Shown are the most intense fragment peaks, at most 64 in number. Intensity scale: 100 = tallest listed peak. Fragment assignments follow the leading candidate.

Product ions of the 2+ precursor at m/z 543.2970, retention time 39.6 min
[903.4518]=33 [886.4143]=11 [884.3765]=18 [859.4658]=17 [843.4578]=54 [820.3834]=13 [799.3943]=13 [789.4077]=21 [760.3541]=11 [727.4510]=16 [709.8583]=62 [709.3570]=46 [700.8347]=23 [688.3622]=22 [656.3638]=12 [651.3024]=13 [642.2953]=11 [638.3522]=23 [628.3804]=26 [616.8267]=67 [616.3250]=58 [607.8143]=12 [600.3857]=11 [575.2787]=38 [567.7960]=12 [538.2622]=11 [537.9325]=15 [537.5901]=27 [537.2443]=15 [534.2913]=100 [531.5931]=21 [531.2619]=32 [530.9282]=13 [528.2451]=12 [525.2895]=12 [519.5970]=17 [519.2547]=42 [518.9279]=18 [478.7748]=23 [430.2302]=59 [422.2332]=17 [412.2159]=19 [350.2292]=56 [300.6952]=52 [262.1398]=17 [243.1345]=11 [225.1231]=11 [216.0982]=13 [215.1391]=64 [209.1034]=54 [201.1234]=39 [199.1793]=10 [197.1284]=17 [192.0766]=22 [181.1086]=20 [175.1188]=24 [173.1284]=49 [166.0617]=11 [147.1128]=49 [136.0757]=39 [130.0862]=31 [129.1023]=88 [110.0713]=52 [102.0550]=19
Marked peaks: 147.1128 [y1] | 262.1398 [y2] | 430.2302 [y4] | 843.4578 [y8] | 422.2332 [y8^2+] | 478.7748 [y9^2+] | 243.1345 [b2] | 656.3638 [b6] | 129.1023 [y1-H2O] | 130.0862 [y1-NH3] | 412.2159 [y4-H2O] | 225.1231 [b2-H2O] | 638.3522 [b6-H2O] | 102.0550 [a1] | 215.1391 [a2] | 534.2913 [precursor-H2O^2+]
Best candidate: ELGDKLPADK (99%)
Modifications: none
Calculated mass: 1084.5764 Da
Intensity explained: 32%
Cleavages seen: 5 of 9
Observed mass: 1084.579 Da
Likely interfering peptide: RKETIVNTINEQGK/3 at m/z 543.97, with 575.2787 [y5] | 628.3804 [b5] | 688.3622 [y6] | 727.4510 [b6] | 789.4077 [y7] | 903.4518 [y8]

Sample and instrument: Proteins were digested with trypsin. For these measurements the instrument was Orbitrap Exploris 480 and fragmentation was done by HCD.